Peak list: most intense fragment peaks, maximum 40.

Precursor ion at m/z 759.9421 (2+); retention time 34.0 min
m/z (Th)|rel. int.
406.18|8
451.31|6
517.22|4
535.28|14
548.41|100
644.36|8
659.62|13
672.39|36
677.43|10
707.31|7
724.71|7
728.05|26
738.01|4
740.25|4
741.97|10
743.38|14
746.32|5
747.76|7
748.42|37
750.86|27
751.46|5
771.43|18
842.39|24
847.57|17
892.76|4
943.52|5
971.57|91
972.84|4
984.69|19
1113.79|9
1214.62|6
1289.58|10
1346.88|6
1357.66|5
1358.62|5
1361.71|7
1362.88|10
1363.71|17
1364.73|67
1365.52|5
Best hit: [+304.2071]-TEHVAEPK[+304.2071]
Posterior probability: 99%
Molecular formula: C55[13C]14H113N13[15N]4O20
Precursor error: -0.2 ppm
Share of listed intensity explained: 64%
Bond coverage: 7 of 7
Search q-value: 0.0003
Species: Mus musculus
Precursor neutral mass: 1517.870 Da
Matched peaks:
451.31  y1
548.41  y2
677.43  y3
748.42  y4
847.57  y5
984.69  y6
1113.79  y7
406.18  b1
535.28  b2
672.39  b3
771.43  b4
842.39  b5
971.57  b6
517.22  b2-H2O
644.36  a3
943.52  a6
750.86  prec-H2O++

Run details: The sample was prepared from Mus musculus. Experimental condition: material: retina; mixed conditions: nine mouse strains at 4, 12 and 18 months, both sexes, plus pooled carrier channel. Proteolysis: trypsin. Instrument: Orbitrap Eclipse (fragmentation by CID). Low-resolution MS/MS; allow 0.5 m/z on fragment masses.